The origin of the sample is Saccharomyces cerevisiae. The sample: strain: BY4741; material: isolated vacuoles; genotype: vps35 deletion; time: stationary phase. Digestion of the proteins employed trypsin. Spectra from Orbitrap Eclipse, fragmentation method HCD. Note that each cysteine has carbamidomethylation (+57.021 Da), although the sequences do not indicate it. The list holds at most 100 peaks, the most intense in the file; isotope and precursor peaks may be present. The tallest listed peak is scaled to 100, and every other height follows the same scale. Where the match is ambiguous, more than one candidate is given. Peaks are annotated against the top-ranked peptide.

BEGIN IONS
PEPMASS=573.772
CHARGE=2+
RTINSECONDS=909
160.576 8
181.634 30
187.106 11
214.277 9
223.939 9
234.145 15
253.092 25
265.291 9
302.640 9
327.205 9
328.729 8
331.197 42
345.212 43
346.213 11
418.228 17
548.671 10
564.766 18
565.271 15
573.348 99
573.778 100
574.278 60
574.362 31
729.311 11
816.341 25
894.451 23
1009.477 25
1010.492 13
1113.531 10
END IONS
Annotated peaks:
- y(2), 234.15
- b(2), 253.09
- y(3), 331.20
- y(4), 418.23
- parent-H2O^2+, 564.77
- parent-H2O^2+ iso1, 565.27
- b(6), 729.31
- b(7), 816.34
- y(8), 894.45
- y(9), 1009.48
Plausible peptides:
* HDTDFISPSK: 99%
Molecular formula: C50H75N13O18; Calculated mass: 1145.5353 Da; Explained intensity: 31%; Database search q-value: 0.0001; Protein match: Glucose starvation modulator protein 1 (GSM1, P42950); Protein's organism: Saccharomyces cerevisiae; Measured neutral mass: 1145.529 Da